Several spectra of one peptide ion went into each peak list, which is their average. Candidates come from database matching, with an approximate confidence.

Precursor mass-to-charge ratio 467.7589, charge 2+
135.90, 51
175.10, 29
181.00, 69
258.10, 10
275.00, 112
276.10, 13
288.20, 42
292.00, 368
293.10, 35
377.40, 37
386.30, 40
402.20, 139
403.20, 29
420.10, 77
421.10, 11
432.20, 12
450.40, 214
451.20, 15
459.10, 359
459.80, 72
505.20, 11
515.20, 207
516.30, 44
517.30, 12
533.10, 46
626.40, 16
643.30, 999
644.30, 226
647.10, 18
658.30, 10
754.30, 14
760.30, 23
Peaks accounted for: 175.10 (y1); 275.00 (b2-NH3); 288.20 (y2); 292.00 (b2); 386.30 (y6++); 402.20 (y3); 420.10 (b3); 421.10 (b3 iso1); 459.10 (precursor-H2O++); 515.20 (y4); 533.10 (b4); 643.30 (y5); 644.30 (y5 iso1); 760.30 (b6)
Rank 1: YQQINLR (confident, 99%)
Modified residues: none; Cleavages seen: 6 of 6; From protein: Phosphomannomutase (manB, P24175); Position in protein: 146-152; Species: Escherichia coli; Stretches of unproven order: none

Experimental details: Species sampled: Escherichia coli. For these spectra the fragmentation method was CID. Fragments were measured at unit resolution, so match them within 0.5 m/z.